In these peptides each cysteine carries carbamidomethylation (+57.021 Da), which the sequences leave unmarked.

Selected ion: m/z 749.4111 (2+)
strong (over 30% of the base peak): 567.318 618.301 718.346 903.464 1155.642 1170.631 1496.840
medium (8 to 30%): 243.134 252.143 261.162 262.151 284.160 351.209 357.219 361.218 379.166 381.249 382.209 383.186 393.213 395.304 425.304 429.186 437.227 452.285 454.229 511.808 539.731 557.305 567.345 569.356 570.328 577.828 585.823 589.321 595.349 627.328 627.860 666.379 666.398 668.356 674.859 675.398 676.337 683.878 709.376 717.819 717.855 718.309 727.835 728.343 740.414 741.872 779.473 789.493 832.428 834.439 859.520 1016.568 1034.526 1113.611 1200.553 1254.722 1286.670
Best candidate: LVDGPLALTPCVSR
Reliability: 99%
Matched intensity: 30%
Bonds covered: 9 of 13
Order not fixed by the main ion series: L1-D3, P10-C11, S13-R14
Interpreted peaks: 262.151 -> y2; 361.218 -> y3; 618.301 -> y5; 832.428 -> y7; 903.464 -> y8; 1016.568 -> y9; 1113.611 -> y10; 557.305 -> y10^2+; 1170.631 -> y11; 585.823 -> y11^2+; 595.349 -> b6; 666.379 -> b7; 779.473 -> b8; 740.414 -> precursor-H2O^2+

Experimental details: Taxon: Caulobacter vibrioides NA1000. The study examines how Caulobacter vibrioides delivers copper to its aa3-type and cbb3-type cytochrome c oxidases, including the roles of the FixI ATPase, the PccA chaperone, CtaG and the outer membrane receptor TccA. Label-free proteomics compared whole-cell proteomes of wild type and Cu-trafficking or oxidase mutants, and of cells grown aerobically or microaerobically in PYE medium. Experimental condition: strain: NA1000; material: whole cells. The proteins were cleaved with trypsin. The instrument used was timsTOF Pro.